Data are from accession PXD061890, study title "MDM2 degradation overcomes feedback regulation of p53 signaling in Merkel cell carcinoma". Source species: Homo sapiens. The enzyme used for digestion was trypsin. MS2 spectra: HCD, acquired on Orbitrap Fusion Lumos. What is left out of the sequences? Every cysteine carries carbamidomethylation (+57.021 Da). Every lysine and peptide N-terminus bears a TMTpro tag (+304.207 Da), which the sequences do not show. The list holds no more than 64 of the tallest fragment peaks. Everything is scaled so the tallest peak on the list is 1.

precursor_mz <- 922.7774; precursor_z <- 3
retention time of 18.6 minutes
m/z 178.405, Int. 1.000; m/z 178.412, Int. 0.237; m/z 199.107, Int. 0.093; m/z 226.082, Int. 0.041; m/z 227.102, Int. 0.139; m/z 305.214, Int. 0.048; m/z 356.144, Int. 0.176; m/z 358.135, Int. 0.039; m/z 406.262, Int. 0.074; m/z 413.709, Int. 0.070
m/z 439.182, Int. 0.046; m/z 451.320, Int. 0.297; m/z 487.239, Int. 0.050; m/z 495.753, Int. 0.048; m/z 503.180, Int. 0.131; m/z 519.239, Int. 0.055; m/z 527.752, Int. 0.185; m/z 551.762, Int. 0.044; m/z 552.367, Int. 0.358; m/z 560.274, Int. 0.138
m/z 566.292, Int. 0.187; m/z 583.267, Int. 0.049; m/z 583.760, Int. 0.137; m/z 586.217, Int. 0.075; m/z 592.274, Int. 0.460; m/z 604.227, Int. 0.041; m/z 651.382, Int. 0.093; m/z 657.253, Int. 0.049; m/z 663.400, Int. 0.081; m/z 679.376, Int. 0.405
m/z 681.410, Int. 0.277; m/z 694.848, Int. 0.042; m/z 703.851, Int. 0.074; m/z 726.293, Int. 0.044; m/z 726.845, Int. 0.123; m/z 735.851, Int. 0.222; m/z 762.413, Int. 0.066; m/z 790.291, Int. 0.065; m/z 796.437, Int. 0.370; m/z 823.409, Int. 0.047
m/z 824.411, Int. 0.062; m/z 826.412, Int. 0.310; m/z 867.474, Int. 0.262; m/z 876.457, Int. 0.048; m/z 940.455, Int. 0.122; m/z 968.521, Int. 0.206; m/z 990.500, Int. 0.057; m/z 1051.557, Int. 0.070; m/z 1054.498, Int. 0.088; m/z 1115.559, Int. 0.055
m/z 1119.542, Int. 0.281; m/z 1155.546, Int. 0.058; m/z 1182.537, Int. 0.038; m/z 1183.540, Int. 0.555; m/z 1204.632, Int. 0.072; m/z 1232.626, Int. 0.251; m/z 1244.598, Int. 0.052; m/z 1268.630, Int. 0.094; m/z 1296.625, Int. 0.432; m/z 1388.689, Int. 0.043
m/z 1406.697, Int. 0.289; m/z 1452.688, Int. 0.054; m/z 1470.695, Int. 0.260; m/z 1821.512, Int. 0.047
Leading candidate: TCIM(ox)NNEIPEEM(ox)TADETK 99%
Bonds covered: 16 of 17
Source protein: F-box only protein 38 (FBXO38, Q6PIJ6)
Measured neutral mass: 2765.310 Da
Residues the ladder does not order: P9-E10
What each peak is:
- 199.107: internal-PE-CO
- 227.102: internal-PE
- 305.214: cleaved tag
- 356.144: internal-PEE
- 358.135: internal-NNE
- 406.262: b1
- 451.320: y1
- 503.180: internal-PEEM(ox)
- 552.367: y2
- 566.292: b2
- 604.227: internal-PEEM(ox)T
- 651.382: a3
- 663.400: y3-H2O
- 679.376: b3
- 681.410: y3
- 703.851: y10-CH4SO(2+)
- 726.845: y10-H2O(2+)
- 735.851: y10(2+)
- 762.413: b4-CH4SO
- 796.437: y4
- 826.412: b4
- 867.474: y5
- 876.457: b5-CH4SO
- 940.455: b5
- 968.521: y6
- 990.500: b6-CH4SO
- 1051.557: y7-CH4SO
- 1054.498: b6
- 1115.559: y7
- 1119.542: b7-CH4SO
- 1155.546: a7
- 1183.540: b7
- 1232.626: b8-CH4SO
- 1244.598: y8
- 1268.630: a8
- 1296.625: b8
- 1406.697: y10-CH4SO
- 1452.688: y10-H2O
- 1470.695: y10